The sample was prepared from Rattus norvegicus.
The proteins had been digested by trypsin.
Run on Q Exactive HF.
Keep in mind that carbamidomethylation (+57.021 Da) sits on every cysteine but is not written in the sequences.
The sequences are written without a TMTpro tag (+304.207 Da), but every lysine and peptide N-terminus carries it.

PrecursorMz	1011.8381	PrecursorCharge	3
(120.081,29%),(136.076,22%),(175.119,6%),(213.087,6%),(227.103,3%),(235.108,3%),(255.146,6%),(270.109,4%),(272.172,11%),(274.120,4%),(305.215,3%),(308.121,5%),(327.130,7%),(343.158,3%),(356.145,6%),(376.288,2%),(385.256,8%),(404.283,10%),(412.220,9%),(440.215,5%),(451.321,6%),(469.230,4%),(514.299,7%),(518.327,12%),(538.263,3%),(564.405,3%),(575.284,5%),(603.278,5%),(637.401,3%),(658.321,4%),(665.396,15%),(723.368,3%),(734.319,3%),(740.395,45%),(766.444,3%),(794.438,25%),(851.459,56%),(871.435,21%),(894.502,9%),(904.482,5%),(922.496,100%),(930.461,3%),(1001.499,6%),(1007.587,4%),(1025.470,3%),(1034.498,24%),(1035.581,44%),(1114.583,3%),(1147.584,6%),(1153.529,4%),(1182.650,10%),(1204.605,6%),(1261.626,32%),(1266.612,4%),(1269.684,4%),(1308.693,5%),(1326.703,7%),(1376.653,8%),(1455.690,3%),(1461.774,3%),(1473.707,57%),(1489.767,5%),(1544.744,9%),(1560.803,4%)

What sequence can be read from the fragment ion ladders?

The 3+ precursor ion, m/z 1011.8381, has neutral mass 3032.492 Da.

y ions read from the C-terminal end; the starting point is water plus a proton (19.018):
y1 175.119: +156.101 = R
y2 272.172: +97.053 = P
y3 385.256: +113.084 = L/I
y4 514.299: +129.043 = E
y6 740.395: +226.096 = possibly E + P
y7 871.435: +131.040 = M
y8 1034.498: +163.063 = Y
y9 1147.584: +113.086 = L/I
y10 1204.605: +57.021 = G
y11 1261.626: +57.021 = G
y12 1376.653: +115.027 = D
y13 1473.707: +97.054 = P
y14 1544.744: +71.037 = A
Whole peptide (MH+) minus the last y ion: 1488.76 = unidentified residues

Here is the b series, read from the N-terminus and starting from a proton (1.007):
b1 404.283: +403.276 = V with the terminal +304.21
b2 518.327: +114.044 = N
b3 665.396: +147.069 = F
b4 794.438: +129.042 = E
b5 851.459: +57.021 = G
b6 922.496: +71.037 = A
b7 1035.581: +113.085 = L/I
b8 1182.650: +147.069 = F
b9 1269.684: +87.034 = S
b10 1326.703: +57.019 = G
b11 1489.767: +163.064 = Y
b12 1560.803: +71.036 = A

Result: VNFEGALFSGYAPDGGLYM<gap 226.096>ELPR, incomplete where a mass is shown. L = Leu or Ile.

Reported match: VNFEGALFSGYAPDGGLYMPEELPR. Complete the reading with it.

PE accounts for the 226.096 gap (calc. 226.095).
Calculated mass 3032.491 Da; observed 3032.492 Da.

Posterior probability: 99%
Fragment ions: imm. F = 120.081 | imm. Y = 136.076 | y1 = 175.119 | int(PD) = 213.087 | int(PE) = 227.103 | int(FS) = 235.108 | y2-NH3 = 255.146 | int(PDG) = 270.109 | y2 = 272.172 | cleaved tag = 305.215 | int(PDGG) = 327.130 | int(PEE) = 356.145 | a1 = 376.288 | y3 = 385.256 | b1 = 404.283 | int(PDGGL) = 440.215 | int(PEEL) = 469.230 | y4 = 514.299 | b2 = 518.327 | int(PDGGLY) = 603.278 | a3 = 637.401 | b3 = 665.396 | y6-NH3 = 723.368 | y6 = 740.395 | a4 = 766.444 | b4 = 794.438 | b5 = 851.459 | y7 = 871.435 | a6 = 894.502 | b6-H2O = 904.482 | b6 = 922.496 | a7 = 1007.587 | y8 = 1034.498 | b7 = 1035.581 | y9 = 1147.584 | b8 = 1182.650 | y10 = 1204.605 | y11 = 1261.626 | b9 = 1269.684 | b10-H2O = 1308.693 | b10 = 1326.703 | y12 = 1376.653 | y13-H2O = 1455.690 | a11 = 1461.774 | y13 = 1473.707 | b11 = 1489.767 | y14 = 1544.744 | b12 = 1560.803